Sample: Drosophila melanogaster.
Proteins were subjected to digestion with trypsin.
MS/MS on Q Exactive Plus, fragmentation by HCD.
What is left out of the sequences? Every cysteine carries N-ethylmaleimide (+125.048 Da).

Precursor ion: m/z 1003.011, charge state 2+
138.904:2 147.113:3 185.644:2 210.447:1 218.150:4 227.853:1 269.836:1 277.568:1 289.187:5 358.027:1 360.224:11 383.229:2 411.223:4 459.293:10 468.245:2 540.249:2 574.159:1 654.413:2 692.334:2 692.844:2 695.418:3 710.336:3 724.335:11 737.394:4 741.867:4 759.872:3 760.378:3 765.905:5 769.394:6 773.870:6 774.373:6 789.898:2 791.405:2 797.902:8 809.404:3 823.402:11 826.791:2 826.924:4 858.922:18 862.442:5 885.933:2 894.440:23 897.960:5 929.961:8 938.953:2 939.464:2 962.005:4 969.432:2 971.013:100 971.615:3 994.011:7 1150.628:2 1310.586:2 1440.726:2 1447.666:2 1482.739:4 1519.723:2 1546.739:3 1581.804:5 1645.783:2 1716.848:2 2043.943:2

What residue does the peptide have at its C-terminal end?
Residue: lysine (K).

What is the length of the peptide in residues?
Length: 19 residues.

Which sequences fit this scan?
(-17.03)-QSLVGPPESM(+15.99)REHVVAAAK
Certainty: near certain, 99%

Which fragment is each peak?
147.113 -> y1, 218.150 -> y2, 289.187 -> y3, 360.224 -> y4, 383.229 -> a4, 411.223 -> b4, 459.293 -> y5, 468.245 -> b5, 695.418 -> y7, 724.335 -> b13^2, 737.394 -> y14-CH4SO^2, 765.905 -> y15-CH4SO^2, 769.394 -> y14^2, 773.870 -> b14^2, 774.373 -> b8-NH3, 797.902 -> y15^2, 823.402 -> b15^2, 858.922 -> b16^2, 885.933 -> b17-NH3^2, 894.440 -> b17^2, 929.961 -> b18^2, 971.013 -> parent-CH4SO^2, 994.011 -> parent-H2O^2, 1150.628 -> y11-CH4SO, 1440.726 -> y13, 1447.666 -> b13, 1482.739 -> b14-CH4SO, 1546.739 -> b14, 1581.804 -> b15-CH4SO, 1645.783 -> b15, 1716.848 -> b16

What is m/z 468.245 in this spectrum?
That peak, m/z 468.245, is b5: the first 5 residues (QSLVG), charge 1+.

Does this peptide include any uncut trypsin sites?
Number missed: 1, directly after R11.

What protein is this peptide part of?
Eukaryotic translation initiation factor 3 subunit C (eIF3c, A1ZAX1), residues 690 to 708.

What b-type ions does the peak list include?
b4, b5, b13, b14, b15, b16, b17 and b18.